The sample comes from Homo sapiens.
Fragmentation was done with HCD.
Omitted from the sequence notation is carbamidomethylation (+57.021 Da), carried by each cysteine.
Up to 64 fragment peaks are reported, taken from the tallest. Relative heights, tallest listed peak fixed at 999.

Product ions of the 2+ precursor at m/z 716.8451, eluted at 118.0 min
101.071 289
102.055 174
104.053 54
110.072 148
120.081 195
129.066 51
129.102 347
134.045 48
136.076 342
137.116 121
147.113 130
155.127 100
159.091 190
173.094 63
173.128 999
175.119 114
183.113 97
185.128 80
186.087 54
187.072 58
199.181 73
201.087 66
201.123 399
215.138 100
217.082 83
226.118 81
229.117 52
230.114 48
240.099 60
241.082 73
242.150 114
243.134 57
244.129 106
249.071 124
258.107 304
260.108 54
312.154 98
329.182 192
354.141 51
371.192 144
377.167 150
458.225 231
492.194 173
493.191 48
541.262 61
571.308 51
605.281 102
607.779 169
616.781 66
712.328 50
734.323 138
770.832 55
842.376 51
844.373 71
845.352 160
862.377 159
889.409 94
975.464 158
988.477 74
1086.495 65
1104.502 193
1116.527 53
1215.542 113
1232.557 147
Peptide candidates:
1) SIQEIQELDKDD, 99%
PTMs: none
Chemical formula: C59H97N15O26
Monoisotopic mass: 1431.6729 Da
Cleavages seen: 10 of 11
Taxon: Homo sapiens
Observed mass: 1431.676 Da
Stretches of unproven order: S1-I2
What each peak is:
  173.128 a2
  201.123 b2
  258.107 int QE
  101.071 Q immonium
  458.225 b4
  1104.502 y9
  329.182 b3
  102.055 E immonium
  492.194 y4
  607.779 y10-H2O^2
  845.352 y7-NH3
  862.377 y7
  975.464 y8
  377.167 y3
  1232.557 y10
  371.192 int IQE
  734.323 y6
  249.071 y2
  242.150 int IQ
  1215.542 y10-NH3
  244.129 int DK
  605.281 y5
  215.138 int EI-CO
  312.154 b3-NH3
  183.113 b2-H2O
  844.373 y7-H2O
  616.781 y10^2
  1086.495 y9-H2O
  240.099 int QE-H2O
  243.134 int EI
  229.117 int LD
  571.308 b5
  230.114 int QE-CO
  134.045 y1